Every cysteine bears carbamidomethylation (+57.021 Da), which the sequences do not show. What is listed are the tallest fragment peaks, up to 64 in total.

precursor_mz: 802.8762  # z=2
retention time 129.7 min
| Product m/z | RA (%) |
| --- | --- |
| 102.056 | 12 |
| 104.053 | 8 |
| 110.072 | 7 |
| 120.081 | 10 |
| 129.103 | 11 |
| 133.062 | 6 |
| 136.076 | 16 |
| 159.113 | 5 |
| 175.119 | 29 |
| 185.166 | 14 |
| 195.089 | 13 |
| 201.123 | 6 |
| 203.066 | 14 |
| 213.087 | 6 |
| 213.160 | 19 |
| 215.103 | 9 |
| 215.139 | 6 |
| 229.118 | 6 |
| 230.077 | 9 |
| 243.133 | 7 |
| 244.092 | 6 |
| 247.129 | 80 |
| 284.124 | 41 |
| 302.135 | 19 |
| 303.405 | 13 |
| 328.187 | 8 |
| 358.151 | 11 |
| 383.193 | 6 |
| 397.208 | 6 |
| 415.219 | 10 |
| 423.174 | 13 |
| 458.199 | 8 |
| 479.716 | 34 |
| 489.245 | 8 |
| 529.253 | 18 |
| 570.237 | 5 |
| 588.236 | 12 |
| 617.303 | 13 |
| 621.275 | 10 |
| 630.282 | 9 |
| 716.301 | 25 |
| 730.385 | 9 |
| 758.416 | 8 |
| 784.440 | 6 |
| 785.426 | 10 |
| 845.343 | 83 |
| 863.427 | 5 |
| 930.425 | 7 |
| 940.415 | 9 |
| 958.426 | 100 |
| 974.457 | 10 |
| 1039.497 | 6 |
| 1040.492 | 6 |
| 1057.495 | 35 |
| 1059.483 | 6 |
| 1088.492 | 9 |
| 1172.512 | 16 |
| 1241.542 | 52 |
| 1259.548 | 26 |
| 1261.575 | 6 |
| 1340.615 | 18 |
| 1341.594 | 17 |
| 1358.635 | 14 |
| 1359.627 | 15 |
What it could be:
1) GHYTEGAELVDSVLD (confidence 99%)
Modifications: none; Molecular formula: C69H105N17O27; Error: +0.8 ppm; Bonds covered: 10 of 14; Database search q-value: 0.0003; Precursor neutral mass: 1603.738 Da
Assignments: 958.426 (b(9)), 845.343 (b(8)), 247.129 (y(2)), 1241.542 (b(12)-H2O), 284.124 (int. VDS-H2O), 1057.495 (b(10)), 479.716 (b(9)^2), 1259.548 (b(12)), 716.301 (b(7)), 213.160 (int. LV), 302.135 (int. VDS), 529.253 (b(10)^2), 1340.615 (b(13)-H2O), 136.076 (immonium Y), 1172.512 (b(11)), 1359.627 (b(13) iso1), 185.166 (int. LV-CO), 1358.635 (b(13)), 203.066 (int. DS), 195.089 (b(2)), 423.174 (b(8)^2), 102.056 (immonium E), 588.236 (b(5)), 358.151 (b(3)), 415.219 (y(4)-H2O), 621.275 (b(12)-H2O^2), 940.415 (b(9)-H2O), 630.282 (b(12)^2), 215.103 (int. VD), 328.187 (y(3)-H2O), 110.072 (immonium H), 243.133 (int. EL), 215.139 (int. EL-CO), 1040.492 (b(10)-H2O iso1), 229.118 (y(2)-H2O), 1039.497 (b(10)-H2O), 570.237 (b(5)-H2O)

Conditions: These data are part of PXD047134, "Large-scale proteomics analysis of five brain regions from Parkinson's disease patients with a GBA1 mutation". The sample material stems from Homo sapiens. Experimental condition: material: brain tissue; clinical group: idiopathic Parkinson's disease. Enzymatic digestion was performed using trypsin. Fragmentation by HCD; spectra measured on Q Exactive HF.